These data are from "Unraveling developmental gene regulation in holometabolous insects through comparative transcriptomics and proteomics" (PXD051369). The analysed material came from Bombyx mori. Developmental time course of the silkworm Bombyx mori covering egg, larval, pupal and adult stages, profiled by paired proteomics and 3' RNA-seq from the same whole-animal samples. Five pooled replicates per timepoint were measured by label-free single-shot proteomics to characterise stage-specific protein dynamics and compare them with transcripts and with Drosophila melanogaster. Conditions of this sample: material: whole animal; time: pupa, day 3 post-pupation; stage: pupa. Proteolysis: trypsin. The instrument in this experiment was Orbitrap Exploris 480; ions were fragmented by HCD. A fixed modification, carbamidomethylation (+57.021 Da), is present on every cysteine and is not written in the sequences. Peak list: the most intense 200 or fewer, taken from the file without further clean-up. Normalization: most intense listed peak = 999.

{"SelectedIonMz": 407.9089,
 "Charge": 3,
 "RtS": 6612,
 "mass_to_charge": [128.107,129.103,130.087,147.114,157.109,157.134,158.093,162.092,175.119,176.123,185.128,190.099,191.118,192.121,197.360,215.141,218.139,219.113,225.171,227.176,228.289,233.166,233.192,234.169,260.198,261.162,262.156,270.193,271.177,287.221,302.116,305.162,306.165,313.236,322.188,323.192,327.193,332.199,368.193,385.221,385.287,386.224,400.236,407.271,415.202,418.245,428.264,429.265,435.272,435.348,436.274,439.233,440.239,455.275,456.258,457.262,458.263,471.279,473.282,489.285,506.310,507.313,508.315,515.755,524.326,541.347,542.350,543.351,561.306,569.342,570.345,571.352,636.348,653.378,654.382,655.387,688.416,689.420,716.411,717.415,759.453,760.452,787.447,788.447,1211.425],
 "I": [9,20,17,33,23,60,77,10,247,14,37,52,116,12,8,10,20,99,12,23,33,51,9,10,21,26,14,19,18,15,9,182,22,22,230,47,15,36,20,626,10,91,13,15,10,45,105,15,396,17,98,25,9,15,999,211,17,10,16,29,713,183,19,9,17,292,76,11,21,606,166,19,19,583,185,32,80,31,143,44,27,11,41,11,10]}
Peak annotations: y1 +R 175.12; y2 +F 322.19; y3 +L 435.27; y3^2 218.14; y4 +A 506.31; y5 +F 653.38; y5^2 327.19; b2 +RL 270.19; b3 +D 385.22; b4 +A 456.26; b5 +I 569.34; b6 +F 716.41; b7 +A 787.45; y1-H2O 157.11; y1-NH3 158.09; y2-NH3 305.16; y3-NH3 418.25; y4-NH3 489.29; y5-NH3 636.35; b3-NH3 368.19; b4-NH3 439.23; a4 428.26; a5 541.35; a6 688.42; a7 759.45; AI-CO internal 157.13; AI internal 185.13; FA-CO internal 191.12; FA internal 219.11; IF-CO internal 233.17; IF internal 261.16; AIF internal 332.20; y1 iso1 176.12; FA-CO internal iso1 192.12; IF-CO internal iso1 234.17; y2-NH3 iso1 306.17; y2 iso1 323.19; b3 iso1 386.22; a4 iso1 429.27; y3 iso1 436.27; b4-NH3 iso1 440.24; b4 iso1 457.26; b4 iso2 458.26; y4 iso1 507.31; y4 iso2 508.32; a5 iso1 542.35; a5 iso2 543.35; b5 iso1 570.35; b5 iso2 571.35; y5 iso1 654.38; y5 iso2 655.39; a6 iso1 689.42; b6 iso1 717.42; a7 iso1 760.45; b7 iso1 788.45
Rank 1: RLDAIFALFR, probability 0.99
Chemical formula: C58H92N16O13
Calculated monoisotopic mass: 1220.7030 Da
Error: +1.5 ppm
Share of listed intensity explained: 94%
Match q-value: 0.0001
Species: Bombyx mori